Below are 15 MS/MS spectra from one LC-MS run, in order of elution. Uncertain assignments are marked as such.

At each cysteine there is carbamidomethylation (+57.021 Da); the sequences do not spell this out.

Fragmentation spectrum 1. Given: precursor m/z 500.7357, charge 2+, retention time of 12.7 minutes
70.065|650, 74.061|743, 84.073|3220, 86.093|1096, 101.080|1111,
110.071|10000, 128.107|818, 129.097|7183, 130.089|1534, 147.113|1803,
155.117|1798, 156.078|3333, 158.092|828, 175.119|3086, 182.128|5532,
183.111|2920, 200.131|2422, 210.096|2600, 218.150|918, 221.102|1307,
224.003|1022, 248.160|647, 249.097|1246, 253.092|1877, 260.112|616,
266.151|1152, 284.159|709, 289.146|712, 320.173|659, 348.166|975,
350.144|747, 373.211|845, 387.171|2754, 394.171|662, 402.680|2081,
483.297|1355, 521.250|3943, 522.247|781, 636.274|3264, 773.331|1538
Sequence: QVHDTNMR
Probability correct: 99%
Other contenders: nothing close
Calculated mass: 999.4556 Da
Precursor neutral mass: 999.457 Da
Explained peaks: 175.12 y1; 521.25 y4; 636.27 y5; 773.33 y6; 387.17 y6++; 158.09 y1-NH3; 74.06 Imm-T; 110.07 Imm-H

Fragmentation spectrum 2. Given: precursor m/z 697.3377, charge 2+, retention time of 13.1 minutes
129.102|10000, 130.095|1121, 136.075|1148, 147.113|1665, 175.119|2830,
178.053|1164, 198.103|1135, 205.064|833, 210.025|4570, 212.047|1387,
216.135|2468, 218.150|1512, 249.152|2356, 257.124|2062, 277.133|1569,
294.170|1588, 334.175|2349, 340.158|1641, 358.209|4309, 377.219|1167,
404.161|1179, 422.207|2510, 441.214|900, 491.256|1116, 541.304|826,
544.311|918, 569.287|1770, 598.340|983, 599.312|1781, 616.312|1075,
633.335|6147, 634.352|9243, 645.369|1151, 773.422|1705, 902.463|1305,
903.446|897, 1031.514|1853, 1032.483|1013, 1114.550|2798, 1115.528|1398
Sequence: SKM[+15.9949]EEQTQQIR
Probability correct: 90%
Other contenders: nothing close
Calculated mass: 1392.6667 Da
From protein: Apolipoprotein E (Apoe, P08226)
Organism: Mus musculus
Precursor neutral mass: 1392.661 Da
Explained peaks: 175.12 y1; 544.31 y4; 645.37 y5; 773.42 y6; 902.46 y7; 1031.51 y8; 216.14 b2; 1114.55 y9-CH4SO

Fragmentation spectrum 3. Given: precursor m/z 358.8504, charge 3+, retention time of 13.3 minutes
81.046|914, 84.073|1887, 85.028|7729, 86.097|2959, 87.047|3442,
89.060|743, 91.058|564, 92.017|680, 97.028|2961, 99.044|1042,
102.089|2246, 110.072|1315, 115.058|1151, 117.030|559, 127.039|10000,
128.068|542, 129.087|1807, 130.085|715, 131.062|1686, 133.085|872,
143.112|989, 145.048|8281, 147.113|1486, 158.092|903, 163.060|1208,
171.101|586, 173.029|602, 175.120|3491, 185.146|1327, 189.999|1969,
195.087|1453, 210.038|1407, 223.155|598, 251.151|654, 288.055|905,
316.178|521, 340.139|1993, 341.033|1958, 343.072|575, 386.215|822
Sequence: HIM[+15.9949]STTNVR
Probability correct: 90%
Other contenders: nothing close
Calculated mass: 1073.5288 Da
From protein: Vesicular glutamate transporter 1 (Slc17a7, Q3TXX4)
Organism: Mus musculus
Precursor neutral mass: 1073.529 Da
Explained peaks: 175.12 y1; 251.15 b2; 158.09 y1-NH3; 223.16 a2; 86.10 Imm-L/I; 110.07 Imm-H

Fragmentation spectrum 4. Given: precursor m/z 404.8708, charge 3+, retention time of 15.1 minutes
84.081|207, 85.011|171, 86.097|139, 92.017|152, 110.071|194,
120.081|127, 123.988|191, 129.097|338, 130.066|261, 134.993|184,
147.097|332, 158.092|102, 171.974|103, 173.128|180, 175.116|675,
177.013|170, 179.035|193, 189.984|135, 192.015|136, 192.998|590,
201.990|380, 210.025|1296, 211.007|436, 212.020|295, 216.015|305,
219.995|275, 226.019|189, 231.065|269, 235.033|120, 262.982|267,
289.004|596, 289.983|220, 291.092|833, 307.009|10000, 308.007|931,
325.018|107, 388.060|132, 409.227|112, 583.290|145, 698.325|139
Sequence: VTNSLDSSPHR
Probability correct: 90%
Other contenders: nothing close
Calculated mass: 1211.5895 Da
From protein: Ryanodine receptor 2 (Ryr2, E9Q401)
Organism: Mus musculus
Precursor neutral mass: 1211.591 Da
Explained peaks: 175.12 y1; 409.23 y3; 583.29 y5; 698.33 y6; 158.09 y1-NH3; 173.13 a2; 86.10 Imm-L/I; 110.07 Imm-H

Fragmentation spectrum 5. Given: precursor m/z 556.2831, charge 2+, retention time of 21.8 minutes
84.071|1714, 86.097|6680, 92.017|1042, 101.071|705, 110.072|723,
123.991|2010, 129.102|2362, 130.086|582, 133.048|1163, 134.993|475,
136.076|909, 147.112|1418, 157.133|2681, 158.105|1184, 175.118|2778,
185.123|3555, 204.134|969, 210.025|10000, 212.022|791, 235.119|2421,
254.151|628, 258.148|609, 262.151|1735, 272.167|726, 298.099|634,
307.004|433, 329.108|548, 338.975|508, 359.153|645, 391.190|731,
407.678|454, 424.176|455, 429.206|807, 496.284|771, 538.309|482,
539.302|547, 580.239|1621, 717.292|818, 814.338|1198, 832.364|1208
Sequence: ALIPHCSEGK
Probability correct: 99%
Other contenders: nothing close
Calculated mass: 1110.5492 Da
From protein: Endonuclease domain-containing 1 protein (Endod1, Q8C522)
Organism: Mus musculus
Precursor neutral mass: 1110.552 Da
Explained peaks: 147.11 y1; 204.13 y2; 580.24 y5; 717.29 y6; 359.15 y6++; 407.68 y7++; 129.10 y1-H2O; 130.09 y1-NH3; 157.13 a2; 86.10 Imm-L/I; 110.07 Imm-H

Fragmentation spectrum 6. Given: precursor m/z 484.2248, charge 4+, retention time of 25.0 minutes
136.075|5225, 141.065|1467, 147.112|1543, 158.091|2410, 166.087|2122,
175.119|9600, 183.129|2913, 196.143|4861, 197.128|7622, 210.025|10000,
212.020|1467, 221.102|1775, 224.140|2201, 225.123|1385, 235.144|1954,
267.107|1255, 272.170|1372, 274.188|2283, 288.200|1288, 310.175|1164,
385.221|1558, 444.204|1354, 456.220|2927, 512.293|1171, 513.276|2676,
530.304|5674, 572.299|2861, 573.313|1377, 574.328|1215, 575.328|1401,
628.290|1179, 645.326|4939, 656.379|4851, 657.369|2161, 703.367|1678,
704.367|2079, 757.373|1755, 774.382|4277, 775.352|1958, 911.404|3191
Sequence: QLVM[+15.9949]NHM[+15.9949]HHEDQQVR
Probability correct: 90%
Other contenders: nothing close
Calculated mass: 1932.8683 Da
From protein: V-type proton ATPase subunit H (Atp6v1h, Q8BVE3)
Organism: Mus musculus
Precursor neutral mass: 1932.870 Da
Explained peaks: 175.12 y1; 274.19 y2; 530.30 y4; 645.33 y5; 774.38 y6; 456.22 y7++; 158.09 y1-NH3; 385.22 y3-NH3; 512.29 y4-H2O; 513.28 y4-NH3; 224.14 b2-H2O; 225.12 b2-NH3

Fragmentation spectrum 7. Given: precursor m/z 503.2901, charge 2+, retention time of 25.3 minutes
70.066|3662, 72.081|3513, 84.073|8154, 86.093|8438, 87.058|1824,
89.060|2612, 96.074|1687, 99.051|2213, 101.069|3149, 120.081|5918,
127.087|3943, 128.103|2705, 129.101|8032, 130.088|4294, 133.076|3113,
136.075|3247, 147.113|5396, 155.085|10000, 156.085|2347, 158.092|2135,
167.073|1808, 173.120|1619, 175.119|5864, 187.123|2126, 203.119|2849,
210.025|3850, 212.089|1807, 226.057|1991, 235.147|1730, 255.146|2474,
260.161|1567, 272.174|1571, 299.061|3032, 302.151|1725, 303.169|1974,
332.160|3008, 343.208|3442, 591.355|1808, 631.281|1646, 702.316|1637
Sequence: GTQKPYALK
Probability correct: 90%
Other contenders: nothing close
Calculated mass: 1004.5655 Da
From protein: Calcium/calmodulin-dependent protein kinase type IV (Camk4, P08414)
Organism: Mus musculus
Precursor neutral mass: 1004.566 Da
Explained peaks: 147.11 y1; 591.36 y5; 129.10 y1-H2O; 130.09 y1-NH3; 332.16 int. PYA; 70.07 Imm-P; 86.09 Imm-L/I; 136.08 Imm-Y

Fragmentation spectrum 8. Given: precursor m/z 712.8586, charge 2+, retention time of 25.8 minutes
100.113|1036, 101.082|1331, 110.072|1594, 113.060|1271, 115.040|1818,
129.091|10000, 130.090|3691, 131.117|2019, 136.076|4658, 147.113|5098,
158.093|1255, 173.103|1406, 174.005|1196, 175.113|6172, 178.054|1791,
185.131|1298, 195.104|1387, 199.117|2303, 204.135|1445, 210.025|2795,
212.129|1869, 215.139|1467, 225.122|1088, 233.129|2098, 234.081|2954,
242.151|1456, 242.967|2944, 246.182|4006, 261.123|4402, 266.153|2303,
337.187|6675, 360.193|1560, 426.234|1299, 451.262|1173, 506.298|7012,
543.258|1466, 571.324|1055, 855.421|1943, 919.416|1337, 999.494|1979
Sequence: KM[+15.9949]DVGGLSDPYVK
Probability correct: 90%
Other contenders: nothing close
Calculated mass: 1423.7017 Da
Precursor neutral mass: 1423.703 Da
Explained peaks: 147.11 y1; 246.18 y2; 506.30 y4; 919.42 b9; 426.23 b4-CH4SO; 855.42 b9-CH4SO; 360.19 int. PYV; 136.08 Imm-Y

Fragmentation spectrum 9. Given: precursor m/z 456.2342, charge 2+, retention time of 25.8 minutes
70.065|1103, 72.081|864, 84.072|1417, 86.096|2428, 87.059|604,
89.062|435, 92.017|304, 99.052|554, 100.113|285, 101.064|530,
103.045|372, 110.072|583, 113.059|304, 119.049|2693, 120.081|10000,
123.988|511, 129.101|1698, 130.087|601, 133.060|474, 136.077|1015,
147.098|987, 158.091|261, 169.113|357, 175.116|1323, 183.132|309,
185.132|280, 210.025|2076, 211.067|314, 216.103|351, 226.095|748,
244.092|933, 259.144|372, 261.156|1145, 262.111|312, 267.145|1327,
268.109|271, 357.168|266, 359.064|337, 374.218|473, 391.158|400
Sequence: FFNEINK
Probability correct: 60%
Other contenders: nothing close
Precursor neutral mass: 910.454 Da
Explained peaks: 261.16 y2; 129.10 y1-H2O; 130.09 y1-NH3; 267.15 a2; 391.16 int. FNE; 86.10 Imm-L/I; 120.08 Imm-F

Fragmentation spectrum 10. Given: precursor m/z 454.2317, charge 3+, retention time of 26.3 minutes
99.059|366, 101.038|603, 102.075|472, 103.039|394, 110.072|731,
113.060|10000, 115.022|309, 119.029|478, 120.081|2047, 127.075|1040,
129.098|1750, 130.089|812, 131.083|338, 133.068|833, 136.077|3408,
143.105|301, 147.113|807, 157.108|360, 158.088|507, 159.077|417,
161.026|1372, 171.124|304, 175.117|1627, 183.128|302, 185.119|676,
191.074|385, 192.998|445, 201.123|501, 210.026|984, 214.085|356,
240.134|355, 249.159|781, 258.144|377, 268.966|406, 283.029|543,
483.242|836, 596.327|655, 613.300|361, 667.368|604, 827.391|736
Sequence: LYSAVCALGNHR
Probability correct: 90%
Other contenders: nothing close
Calculated mass: 1359.6718 Da
From protein: Ryanodine receptor 2 (Ryr2, E9Q401)
Organism: Mus musculus
Precursor neutral mass: 1359.673 Da
Explained peaks: 175.12 y1; 483.24 y4; 596.33 y5; 667.37 y6; 827.39 y7; 157.11 y1-H2O; 249.16 a2; 240.13 int. SAV-H2O; 258.14 int. SAV; 110.07 Imm-H; 136.08 Imm-Y

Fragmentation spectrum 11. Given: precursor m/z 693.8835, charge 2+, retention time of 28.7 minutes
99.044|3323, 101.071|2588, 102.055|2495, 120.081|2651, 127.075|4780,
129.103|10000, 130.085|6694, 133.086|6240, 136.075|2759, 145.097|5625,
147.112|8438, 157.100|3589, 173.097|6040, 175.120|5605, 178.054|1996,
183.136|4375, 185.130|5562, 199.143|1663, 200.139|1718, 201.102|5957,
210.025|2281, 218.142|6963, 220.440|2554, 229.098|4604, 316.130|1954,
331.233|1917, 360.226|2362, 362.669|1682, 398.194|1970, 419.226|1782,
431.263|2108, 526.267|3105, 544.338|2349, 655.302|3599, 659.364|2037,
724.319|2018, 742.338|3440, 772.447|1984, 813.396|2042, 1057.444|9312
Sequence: TALNNTLDLANVK
Probability correct: 99%
Other contenders: nothing close
Calculated mass: 1385.7514 Da
From protein: WASH complex subunit 5 (Washc5, Q8C2E7)
Organism: Mus musculus
Precursor neutral mass: 1385.752 Da
Explained peaks: 147.11 y1; 360.23 y3; 431.26 y4; 544.34 y5; 659.36 y6; 772.45 y7; 129.10 y1-H2O; 130.09 y1-NH3; 145.10 a2

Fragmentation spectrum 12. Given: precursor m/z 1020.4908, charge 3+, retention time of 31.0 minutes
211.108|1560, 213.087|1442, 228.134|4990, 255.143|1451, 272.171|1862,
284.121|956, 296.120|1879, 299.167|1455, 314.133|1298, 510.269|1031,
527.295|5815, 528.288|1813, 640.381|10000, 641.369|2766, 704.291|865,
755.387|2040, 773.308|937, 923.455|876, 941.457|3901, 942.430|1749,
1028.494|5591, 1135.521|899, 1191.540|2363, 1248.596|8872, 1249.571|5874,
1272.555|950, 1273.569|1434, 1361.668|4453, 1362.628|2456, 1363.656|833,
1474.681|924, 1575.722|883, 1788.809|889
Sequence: VQAENDFGKGPEPDTIIGYSGEDLPSAPR
Probability correct: 90%
Other contenders: nothing close
Calculated mass: 3058.4520 Da
From protein: Neurofascin (Nfasc, Q810U3)
Organism: Mus musculus
Precursor neutral mass: 3058.451 Da
Explained peaks: 272.17 y2; 527.30 y5; 640.38 y6; 941.46 y9; 1028.49 y10; 1248.60 y12; 1361.67 y13; 228.13 b2; 299.17 b3; 255.14 y2-NH3; 510.27 y5-NH3; 923.46 y9-H2O; 211.11 b2-NH3; 213.09 int. PD; 314.13 int. PDT

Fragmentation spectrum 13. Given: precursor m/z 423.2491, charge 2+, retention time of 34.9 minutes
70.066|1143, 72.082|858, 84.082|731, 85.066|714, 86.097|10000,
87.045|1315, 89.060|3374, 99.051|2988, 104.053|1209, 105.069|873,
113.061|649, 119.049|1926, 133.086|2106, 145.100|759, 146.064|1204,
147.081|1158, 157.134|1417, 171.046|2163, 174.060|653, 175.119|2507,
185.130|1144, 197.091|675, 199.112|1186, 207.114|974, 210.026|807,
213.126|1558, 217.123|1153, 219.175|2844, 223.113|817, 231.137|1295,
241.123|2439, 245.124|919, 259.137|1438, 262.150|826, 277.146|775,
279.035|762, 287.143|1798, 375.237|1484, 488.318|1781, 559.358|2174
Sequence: [+42.0106]-MLALISR
Probability correct: 99%
Other contenders: nothing close
Calculated mass: 844.4841 Da
From protein: ADP-ribosylation factor-like protein 8B (Arl8b, Q9CQW2)
Organism: Mus musculus
Precursor neutral mass: 844.484 Da
Explained peaks: 175.12 y1; 262.15 y2; 375.24 y3; 488.32 y4; 559.36 y5; 174.06 b1; 287.14 b2; 245.12 y2-NH3; 146.06 a1; 86.10 Imm-L/I; 104.05 Imm-M

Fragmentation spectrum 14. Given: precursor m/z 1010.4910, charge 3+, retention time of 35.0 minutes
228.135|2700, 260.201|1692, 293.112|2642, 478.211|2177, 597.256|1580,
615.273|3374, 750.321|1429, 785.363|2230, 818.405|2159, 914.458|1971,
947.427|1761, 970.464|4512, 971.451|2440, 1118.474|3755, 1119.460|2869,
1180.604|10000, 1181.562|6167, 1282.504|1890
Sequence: KPPM[+15.9949]M[+15.9949]SIDDAYEVLNLPIGQGLHDESK
Probability correct: 60%
Other contenders: nothing close
Precursor neutral mass: 3028.451 Da
Explained peaks: 478.21 y4; 615.27 y5; 970.46 y9; 1180.60 y11; 1118.47 b10; 597.26 y5-H2O; 228.14 int. LN; 293.11 int. YE

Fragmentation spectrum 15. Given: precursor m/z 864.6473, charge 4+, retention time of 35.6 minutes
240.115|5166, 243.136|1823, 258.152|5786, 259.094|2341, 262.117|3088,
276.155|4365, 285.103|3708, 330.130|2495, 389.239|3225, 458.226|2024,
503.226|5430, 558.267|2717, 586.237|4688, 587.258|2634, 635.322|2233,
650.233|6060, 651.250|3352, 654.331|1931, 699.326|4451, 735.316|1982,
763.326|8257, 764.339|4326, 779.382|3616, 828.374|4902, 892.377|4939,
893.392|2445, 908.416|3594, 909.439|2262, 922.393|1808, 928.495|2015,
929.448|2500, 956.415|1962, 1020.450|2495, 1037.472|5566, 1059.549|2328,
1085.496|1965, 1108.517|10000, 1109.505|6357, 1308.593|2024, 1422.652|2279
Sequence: HM[+15.9949]M[+15.9949]AFIEQEANEKAEEIDAKAEEEFNIEK
Probability correct: 90%
Other contenders: nothing close
Calculated mass: 3454.5545 Da
Precursor neutral mass: 3454.560 Da
Explained peaks: 276.16 y2; 389.24 y3; 779.38 y6; 1037.47 y8; 1108.52 y9; 654.33 y11++; 1422.65 y12; 285.10 b2; 650.23 b5; 763.33 b6; 892.38 b7; 243.14 y4-H2O++; 1020.45 y8-NH3; 699.33 b6-CH4SO; 828.37 b7-CH4SO; 259.09 int. EE; 262.12 int. FN; 330.13 int. AEE; 458.23 int. EKAE

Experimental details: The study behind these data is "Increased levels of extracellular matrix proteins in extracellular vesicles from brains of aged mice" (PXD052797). In terms of species, the sample is from Mus musculus. The study asks how aging changes the amount and protein cargo of extracellular vesicles in the mouse brain. EV fractions were isolated from hemibrains of 4-, 12- and 22-month-old mice (6 per age, both sexes) and profiled by label-free proteomics. The sample: strain: C57BL/6J; material: brain extracellular vesicles. The proteins underwent trypsin digestion. The instrument was Q Exactive HF.